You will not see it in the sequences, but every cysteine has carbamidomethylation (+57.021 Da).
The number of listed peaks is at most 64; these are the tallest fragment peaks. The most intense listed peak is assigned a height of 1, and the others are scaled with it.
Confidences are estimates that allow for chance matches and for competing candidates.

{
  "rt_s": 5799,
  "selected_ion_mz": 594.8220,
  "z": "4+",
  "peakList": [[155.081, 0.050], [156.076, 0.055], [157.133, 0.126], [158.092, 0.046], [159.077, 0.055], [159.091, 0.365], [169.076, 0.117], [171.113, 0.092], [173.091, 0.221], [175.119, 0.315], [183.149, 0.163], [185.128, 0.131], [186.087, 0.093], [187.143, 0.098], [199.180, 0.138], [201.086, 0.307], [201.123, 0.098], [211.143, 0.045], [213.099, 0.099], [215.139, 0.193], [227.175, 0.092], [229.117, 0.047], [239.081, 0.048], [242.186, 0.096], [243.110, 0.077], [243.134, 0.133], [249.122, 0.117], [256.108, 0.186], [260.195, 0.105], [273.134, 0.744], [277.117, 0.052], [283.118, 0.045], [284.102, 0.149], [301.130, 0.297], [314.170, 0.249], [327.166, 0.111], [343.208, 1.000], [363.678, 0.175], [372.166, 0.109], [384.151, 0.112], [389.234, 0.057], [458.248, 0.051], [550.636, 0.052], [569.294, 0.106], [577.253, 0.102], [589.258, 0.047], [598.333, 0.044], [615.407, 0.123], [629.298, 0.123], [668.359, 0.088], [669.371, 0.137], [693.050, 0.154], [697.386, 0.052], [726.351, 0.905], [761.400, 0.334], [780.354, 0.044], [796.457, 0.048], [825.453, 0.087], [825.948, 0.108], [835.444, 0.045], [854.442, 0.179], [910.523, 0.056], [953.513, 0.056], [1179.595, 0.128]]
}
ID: NWAELIKPTQLEVKPGNDPAR - 0.99
Mods: none
Calculated monoisotopic mass: 2375.2597 Da
Mass error: -0.4 ppm
Share of listed intensity explained: 72%
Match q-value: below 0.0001
Protein: DNA-directed RNA polymerase subunit alpha (rpoA, Q5LW32)
Protein positions: 5-25
Protein's organism: Ruegeria pomeroyi
Precursor neutral mass: 2375.259 Da
Fragment matches: 155.081 = int(PG), 158.092 = y1-17, 159.091 = imm. W, 173.091 = int(AE-28), 175.119 = y1, 199.180 = int(LI-28), 201.086 = int(AE), 201.123 = int(EV-28), 215.139 = int(EL-28), 227.175 = int(LI), 229.117 = int(EV), 242.186 = int(IK), 243.134 = int(EL), 273.134 = a2, 283.118 = b2-18, 284.102 = b2-17, 301.130 = b2, 314.170 = int(AEL), 327.166 = int(PTQ), 343.208 = y3, 363.678 = y7^2+, 372.166 = b3, 384.151 = int(PGND), 550.636 = y15^3+, 569.294 = int(PTQLE), 629.298 = y6, 668.359 = int(PTQLEV), 726.351 = y7, 761.400 = y14^2+, 825.453 = y15^2+, 825.948 = y15^2+ M+1, 854.442 = y8, 953.513 = y9

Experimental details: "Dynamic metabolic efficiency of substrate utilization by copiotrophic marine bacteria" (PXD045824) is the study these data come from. The study covers Alteromonas macleodii and Ruegeria pomeroyi DSS-3. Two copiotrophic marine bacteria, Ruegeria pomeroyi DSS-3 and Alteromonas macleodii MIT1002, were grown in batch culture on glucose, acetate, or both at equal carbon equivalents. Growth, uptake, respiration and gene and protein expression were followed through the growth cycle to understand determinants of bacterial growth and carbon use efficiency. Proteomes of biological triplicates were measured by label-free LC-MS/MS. Proteolysis: trypsin. The mass spectrometer used for acquisition was Orbitrap Fusion.